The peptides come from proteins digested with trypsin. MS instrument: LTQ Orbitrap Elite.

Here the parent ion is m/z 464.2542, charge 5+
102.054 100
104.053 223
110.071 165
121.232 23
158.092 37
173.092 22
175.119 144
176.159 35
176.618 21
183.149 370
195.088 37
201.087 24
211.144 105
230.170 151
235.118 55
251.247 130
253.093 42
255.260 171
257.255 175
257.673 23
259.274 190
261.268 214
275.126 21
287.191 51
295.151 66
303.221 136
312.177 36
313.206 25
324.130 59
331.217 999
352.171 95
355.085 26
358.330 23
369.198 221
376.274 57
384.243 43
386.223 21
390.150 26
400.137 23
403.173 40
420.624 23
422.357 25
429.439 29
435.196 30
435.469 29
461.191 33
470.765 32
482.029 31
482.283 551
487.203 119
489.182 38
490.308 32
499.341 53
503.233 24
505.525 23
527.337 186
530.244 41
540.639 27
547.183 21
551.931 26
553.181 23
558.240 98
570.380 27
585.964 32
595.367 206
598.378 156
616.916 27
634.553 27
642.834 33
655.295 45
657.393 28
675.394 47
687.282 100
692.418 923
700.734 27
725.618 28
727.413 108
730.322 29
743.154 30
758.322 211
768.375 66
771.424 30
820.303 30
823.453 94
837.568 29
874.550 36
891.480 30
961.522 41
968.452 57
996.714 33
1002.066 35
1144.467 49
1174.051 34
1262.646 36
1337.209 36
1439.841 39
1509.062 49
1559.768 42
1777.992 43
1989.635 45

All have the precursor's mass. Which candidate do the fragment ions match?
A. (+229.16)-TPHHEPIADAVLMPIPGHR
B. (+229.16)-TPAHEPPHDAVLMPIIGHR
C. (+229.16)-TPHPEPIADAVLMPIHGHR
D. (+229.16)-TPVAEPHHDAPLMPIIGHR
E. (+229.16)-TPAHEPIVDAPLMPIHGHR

Pick D, (+229.16)-TPVAEPHHDAPLMPIIGHR. Per candidate, the matched b and y ions number 4 for A, 8 for B, 4 for C, 13 for D and 4 for E.

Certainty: almost certain, 99%
Explained peaks:
imm E: 102.054
imm M: 104.053
imm H: 110.071
y1-NH3: 158.092
int(AE-CO): 173.092
y1: 175.119
int(PL-CO): 183.149
int(GH): 195.088
int(AE): 201.087
int(PL): 211.144
whole tag: 230.170
int(PH): 235.118
int(HD): 253.093
int(HH): 275.126
y2-NH3: 295.151
a1: 303.221
y2: 312.177
int(HDA): 324.130
b1: 331.217
y3-NH3: 352.171
y3: 369.198
int(HHD): 390.150
int(AEPH): 435.196
int(HHDA): 461.191
y4: 482.283
int(PHHD): 487.203
a3: 499.341
b3: 527.337
int(PHHDA): 558.240
a4: 570.380
y5: 595.367
b4: 598.378
b10^2+: 642.834
int(PHHDAP): 655.295
y6-NH3: 675.394
y6: 692.418
b5: 727.413
y7: 823.453
b7: 961.522